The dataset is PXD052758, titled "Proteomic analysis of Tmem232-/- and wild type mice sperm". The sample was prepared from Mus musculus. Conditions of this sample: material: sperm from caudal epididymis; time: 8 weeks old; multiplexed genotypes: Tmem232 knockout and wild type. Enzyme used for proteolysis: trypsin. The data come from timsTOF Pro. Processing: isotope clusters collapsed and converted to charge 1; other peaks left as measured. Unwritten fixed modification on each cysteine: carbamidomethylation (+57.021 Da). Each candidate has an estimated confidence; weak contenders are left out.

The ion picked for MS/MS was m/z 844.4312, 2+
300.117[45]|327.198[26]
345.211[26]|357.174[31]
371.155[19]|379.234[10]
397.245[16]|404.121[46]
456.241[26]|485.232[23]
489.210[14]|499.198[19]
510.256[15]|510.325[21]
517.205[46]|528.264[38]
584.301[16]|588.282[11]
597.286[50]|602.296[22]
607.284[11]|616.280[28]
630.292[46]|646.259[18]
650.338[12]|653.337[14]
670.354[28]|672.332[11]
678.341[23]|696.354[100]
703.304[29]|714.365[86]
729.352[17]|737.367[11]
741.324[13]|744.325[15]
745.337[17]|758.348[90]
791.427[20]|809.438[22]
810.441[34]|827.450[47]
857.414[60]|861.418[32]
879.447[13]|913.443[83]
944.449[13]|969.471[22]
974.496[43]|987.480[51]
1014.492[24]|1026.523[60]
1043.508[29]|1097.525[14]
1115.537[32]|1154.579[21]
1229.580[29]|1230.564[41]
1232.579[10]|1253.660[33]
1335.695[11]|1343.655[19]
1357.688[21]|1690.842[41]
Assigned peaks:
b_3-H2O	300.117
y_3	345.211
int(DIQ)	357.174
int(PLSV)	397.245
int(CGAD)	404.121
int(DIQV)	456.241
b_5-H2O	510.256
int(PLSVL)	510.325
b_5	528.264
b_6-H2O	597.286
int(PLSVLC)	670.354
b_7-H2O	696.354
b_7	714.365
b_8-H2O	809.438
b_8	827.450
y_8	861.418
b_9-H2O	969.471
y_9	974.496
b_9	987.480
b_11-H2O	1097.525
b_11	1115.537
b_12	1230.564
b_13	1343.655
Best candidate: DTTPLSVLCGADIQVV (90%)
Calculated monoisotopic mass: 1686.8498 Da; Cleavages seen: 7 of 15; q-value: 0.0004; Observed mass: 1686.848 Da; Stretches of unproven order: D1-L5, S6-V7, G10-A11, Q14-V16